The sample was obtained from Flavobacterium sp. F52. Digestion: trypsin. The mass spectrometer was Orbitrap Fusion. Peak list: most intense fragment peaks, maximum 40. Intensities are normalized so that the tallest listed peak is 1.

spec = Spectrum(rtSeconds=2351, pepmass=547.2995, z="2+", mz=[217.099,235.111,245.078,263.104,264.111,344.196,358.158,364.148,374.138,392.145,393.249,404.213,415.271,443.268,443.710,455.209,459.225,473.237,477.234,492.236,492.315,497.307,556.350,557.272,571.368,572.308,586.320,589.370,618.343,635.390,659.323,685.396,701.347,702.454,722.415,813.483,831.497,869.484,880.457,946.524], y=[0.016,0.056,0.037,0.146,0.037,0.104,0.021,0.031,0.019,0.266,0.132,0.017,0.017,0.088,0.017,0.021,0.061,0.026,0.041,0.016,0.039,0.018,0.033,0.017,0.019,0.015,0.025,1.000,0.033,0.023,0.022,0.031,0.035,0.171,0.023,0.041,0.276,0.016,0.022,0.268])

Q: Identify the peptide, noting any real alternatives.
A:
- FDEIPVFVK [99%]

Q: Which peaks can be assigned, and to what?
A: 245.078 [DE internal]; 263.104 [b2]; 344.196 [PVF internal]; 358.158 [DEI internal]; 364.148 [a3]; 374.138 [b3-H2O]; 392.145 [b3]; 393.249 [y3]; 443.268 [PVFV internal]; 455.209 [DEIP internal]; 492.315 [y4]; 589.370 [y5]; 701.347 [b6]; 702.454 [y6]; 813.483 [y7-H2O]; 831.497 [y7]; 946.524 [y8]

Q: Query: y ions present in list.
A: y3, y4, y5, y6, y7 and y8.

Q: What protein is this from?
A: Alpha-glucosidase (NU08_2370, A0A444VZ18, Flavobacterium anhuiense), residues 660 to 668 (shared; other genes: 2).

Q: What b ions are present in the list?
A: b2, b3 and b6.